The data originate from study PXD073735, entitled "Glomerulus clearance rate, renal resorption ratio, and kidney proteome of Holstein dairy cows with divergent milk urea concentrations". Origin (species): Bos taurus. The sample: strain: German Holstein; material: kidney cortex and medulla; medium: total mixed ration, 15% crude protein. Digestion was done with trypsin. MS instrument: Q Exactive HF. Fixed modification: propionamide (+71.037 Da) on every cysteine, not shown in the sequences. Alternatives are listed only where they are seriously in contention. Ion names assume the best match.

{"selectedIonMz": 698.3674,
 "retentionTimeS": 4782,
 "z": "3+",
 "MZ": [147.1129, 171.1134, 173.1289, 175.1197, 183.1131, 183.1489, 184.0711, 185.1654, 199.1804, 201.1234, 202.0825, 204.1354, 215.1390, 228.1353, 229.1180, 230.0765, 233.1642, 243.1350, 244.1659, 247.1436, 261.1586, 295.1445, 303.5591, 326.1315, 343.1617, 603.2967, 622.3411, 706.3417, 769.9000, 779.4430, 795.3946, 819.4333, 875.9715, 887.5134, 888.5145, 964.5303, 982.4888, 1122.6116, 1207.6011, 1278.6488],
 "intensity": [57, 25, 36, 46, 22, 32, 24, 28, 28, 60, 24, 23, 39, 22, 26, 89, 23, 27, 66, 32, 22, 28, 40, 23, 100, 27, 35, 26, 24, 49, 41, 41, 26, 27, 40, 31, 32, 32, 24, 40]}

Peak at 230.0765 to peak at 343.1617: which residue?
A residue mass of 113.0841, that of leucine or isoleucine (L/I), matches the observed gap of 113.0852.

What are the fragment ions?
147.1129 y1, 244.1659 y2, 779.4430 y6, 964.5303 y8, 1207.6011 y10, 1278.6488 y11, 769.9000 y13^2, 819.4333 y14^2, 875.9715 y15^2, 230.0765 b2, 343.1617 b3, 326.1315 b3-17, 202.0825 a2, 201.1234 int(DL-28), 229.1180 int(DL), 233.1642 int(FL-28), 247.1436 int(VF), 261.1586 int(FL)

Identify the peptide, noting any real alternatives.
#1 NDLIVFLADQNAPYFKPK (confidence 90%)

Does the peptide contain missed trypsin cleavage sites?
Missed sites: 0.

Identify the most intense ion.
The signal at m/z 343.1617 is annotated b3: the first 3 residues (NDL), charge 1+.

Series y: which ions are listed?
y1, y2, y6, y8, y10, y11, y13, y14 and y15.